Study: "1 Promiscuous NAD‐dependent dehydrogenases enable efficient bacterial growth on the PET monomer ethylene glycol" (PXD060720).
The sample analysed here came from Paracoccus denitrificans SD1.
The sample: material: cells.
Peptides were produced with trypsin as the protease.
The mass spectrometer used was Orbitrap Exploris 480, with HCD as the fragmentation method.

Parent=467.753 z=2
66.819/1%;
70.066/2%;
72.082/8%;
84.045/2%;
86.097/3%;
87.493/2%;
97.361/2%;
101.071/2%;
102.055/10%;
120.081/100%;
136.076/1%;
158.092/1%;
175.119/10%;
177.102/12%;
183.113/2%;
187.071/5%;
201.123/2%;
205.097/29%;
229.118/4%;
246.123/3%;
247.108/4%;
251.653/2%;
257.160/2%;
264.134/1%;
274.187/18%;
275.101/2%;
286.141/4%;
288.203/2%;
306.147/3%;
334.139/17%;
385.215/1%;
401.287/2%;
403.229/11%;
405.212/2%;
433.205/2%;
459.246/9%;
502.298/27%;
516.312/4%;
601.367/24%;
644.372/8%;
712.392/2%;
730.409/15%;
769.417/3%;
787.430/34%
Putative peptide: FGEVVEVR
Chance of being right: 99%
Calculated monoisotopic mass: 933.4920 Da; Intensity explained: 88%; From protein: Protease FtsH subunit HflC (Pden_3671, A1B894); Location: 38-45; Precursor neutral mass: 933.491 Da
Annotation: V immonium 72.082, E-H2O immonium 84.045, E immonium 102.055, F immonium 120.081, y1-NH3 158.092, y1 175.119, a2 177.102, internal GE 187.071, internal EV-CO 201.123, b2 205.097, internal EV 229.118, y4++ 251.653, y2-NH3 257.160, y2 274.187, internal GEV 286.141, a3 306.147, b3 334.139, y3-H2O 385.215, y3 403.229, a4 405.212, b4 433.205, y4 502.298, y5 601.367, y6-H2O 712.392, y6 730.409, y7-H2O 769.417, y7 787.430